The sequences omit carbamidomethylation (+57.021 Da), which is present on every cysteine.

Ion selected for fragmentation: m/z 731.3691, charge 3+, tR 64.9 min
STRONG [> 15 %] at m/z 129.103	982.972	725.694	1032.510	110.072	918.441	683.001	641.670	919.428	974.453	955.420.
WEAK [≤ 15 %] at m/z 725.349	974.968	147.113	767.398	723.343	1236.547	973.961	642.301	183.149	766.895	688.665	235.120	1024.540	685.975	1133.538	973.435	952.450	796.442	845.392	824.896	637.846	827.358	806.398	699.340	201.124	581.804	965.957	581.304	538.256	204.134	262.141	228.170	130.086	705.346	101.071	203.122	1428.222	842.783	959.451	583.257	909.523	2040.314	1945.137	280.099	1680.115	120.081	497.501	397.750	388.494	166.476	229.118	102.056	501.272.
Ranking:
- KVETSDEEIHDLHQRIDK (99%)
Modified residues: none | Chemical formula: C92H150N28O34 | Theoretical neutral mass: 2191.0869 Da | Precursor mass error: -0.7 ppm | Matched intensity: 56% | Cleavages seen: 11 of 17 | Protein match: Epoxide hydrolase 1 (EPHX1, P07099) | Position in protein: 52-69 | Organism: Homo sapiens | Precursor neutral mass: 2191.085 Da | Residues the ladder does not order: T4-D6, H13-I16
Annotation:
m/z 101.071: Q immonium
m/z 102.056: E immonium
m/z 110.072: H immonium
m/z 129.103: y1-H2O
m/z 130.086: y1-NH3
m/z 147.113: y1
m/z 228.170: b2
m/z 262.141: y2
m/z 581.304: y9 2+
m/z 581.804: y9 2+ isotope
m/z 637.846: y10 2+
m/z 642.301: b11 2+
m/z 725.694: parent-NH3 3+
m/z 766.895: y12 2+
m/z 796.442: y6
m/z 909.523: y7
m/z 918.441: y15 2+
m/z 973.961: y16-H2O 2+
m/z 974.453: y16-NH3 2+
m/z 982.972: y16 2+
m/z 1024.540: y8
m/z 1032.510: y17 2+

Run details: The biological material was derived from Homo sapiens. The sample: method: Q Exactive, LC-MS/MS. Fragmentation method: HCD.